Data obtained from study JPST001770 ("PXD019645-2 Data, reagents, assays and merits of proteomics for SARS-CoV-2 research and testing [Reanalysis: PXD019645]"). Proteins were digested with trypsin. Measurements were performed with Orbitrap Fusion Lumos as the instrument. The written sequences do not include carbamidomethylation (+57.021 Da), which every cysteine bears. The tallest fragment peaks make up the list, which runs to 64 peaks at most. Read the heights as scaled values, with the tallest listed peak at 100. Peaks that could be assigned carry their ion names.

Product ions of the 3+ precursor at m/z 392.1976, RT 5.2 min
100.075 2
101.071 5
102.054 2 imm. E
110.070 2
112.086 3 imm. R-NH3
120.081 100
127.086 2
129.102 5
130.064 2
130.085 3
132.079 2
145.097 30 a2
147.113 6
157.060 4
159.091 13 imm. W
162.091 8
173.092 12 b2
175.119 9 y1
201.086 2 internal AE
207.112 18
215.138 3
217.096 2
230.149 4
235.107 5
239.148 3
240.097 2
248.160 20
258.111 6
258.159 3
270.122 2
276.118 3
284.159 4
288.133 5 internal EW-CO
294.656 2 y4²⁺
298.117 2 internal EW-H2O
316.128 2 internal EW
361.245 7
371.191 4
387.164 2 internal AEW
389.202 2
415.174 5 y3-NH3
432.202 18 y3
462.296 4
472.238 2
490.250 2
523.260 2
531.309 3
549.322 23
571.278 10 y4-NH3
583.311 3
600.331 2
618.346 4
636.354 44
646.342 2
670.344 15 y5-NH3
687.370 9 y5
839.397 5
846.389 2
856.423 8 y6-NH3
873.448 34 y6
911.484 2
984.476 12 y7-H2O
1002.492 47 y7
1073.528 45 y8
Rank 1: TAEWVRPCR (0.99)
Modifications: only the fixed ones; Theoretical neutral mass: 1173.5713 Da; Precursor error: -0.3 ppm; Matched intensity: 47%; Backbone bonds with an ion: 7 of 8